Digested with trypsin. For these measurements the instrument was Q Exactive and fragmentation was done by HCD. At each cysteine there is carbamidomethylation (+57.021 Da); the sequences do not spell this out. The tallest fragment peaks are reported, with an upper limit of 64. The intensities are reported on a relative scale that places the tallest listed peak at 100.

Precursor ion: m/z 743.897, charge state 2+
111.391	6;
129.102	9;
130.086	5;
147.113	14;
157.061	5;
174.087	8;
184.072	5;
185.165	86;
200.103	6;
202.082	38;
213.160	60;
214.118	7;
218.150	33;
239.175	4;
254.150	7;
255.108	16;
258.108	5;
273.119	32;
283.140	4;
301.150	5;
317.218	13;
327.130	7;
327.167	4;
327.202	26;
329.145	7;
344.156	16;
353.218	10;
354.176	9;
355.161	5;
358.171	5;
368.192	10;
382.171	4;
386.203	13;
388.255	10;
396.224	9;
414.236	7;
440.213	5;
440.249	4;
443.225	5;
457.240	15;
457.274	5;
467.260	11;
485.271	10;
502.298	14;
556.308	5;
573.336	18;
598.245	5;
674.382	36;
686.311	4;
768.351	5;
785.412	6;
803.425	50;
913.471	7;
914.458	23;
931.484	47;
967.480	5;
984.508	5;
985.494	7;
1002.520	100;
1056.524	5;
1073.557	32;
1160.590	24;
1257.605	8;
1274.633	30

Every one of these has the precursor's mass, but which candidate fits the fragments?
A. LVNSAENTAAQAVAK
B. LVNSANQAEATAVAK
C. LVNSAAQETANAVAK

It's C: LVNSAAQETANAVAK. b and y ions matched: 12 for A, 12 for B and 20 for C.

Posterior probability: 99%
Explained peaks: 129.102 [y1-H2O]; 130.086 [y1-NH3]; 147.113 [y1]; 174.087 [int NS-CO]; 184.072 [int NS-H2O]; 185.165 [a2]; 200.103 [int AQ]; 202.082 [int NS]; 213.160 [b2]; 214.118 [int VN]; 218.150 [y2]; 255.108 [int NSA-H2O]; 258.108 [int QE]; 273.119 [int NSA]; 283.140 [int VNS-H2O]; 301.150 [int VNS]; 317.218 [y3]; 327.202 [b3]; 329.145 [int AQE]; 344.156 [int NSAA]; 358.171 [int SAAQ]; 388.255 [y4]; 396.224 [b4-H2O]; 414.236 [b4]; 457.240 [y9-H2O 2+]; 457.274 [a5]; 467.260 [b5-H2O]; 485.271 [b5]; 502.298 [y5]; 556.308 [b6]; 573.336 [y6]; 674.382 [y7]; 785.412 [y8-H2O]; 803.425 [y8]; 913.471 [y9-H2O]; 914.458 [b9]; 931.484 [y9]; 967.480 [b10-H2O]; 984.508 [y10-H2O]; 985.494 [b10]; 1002.520 [y10]; 1056.524 [y11-NH3]; 1073.557 [y11]; 1160.590 [y12]; 1257.605 [y13-NH3]; 1274.633 [y13]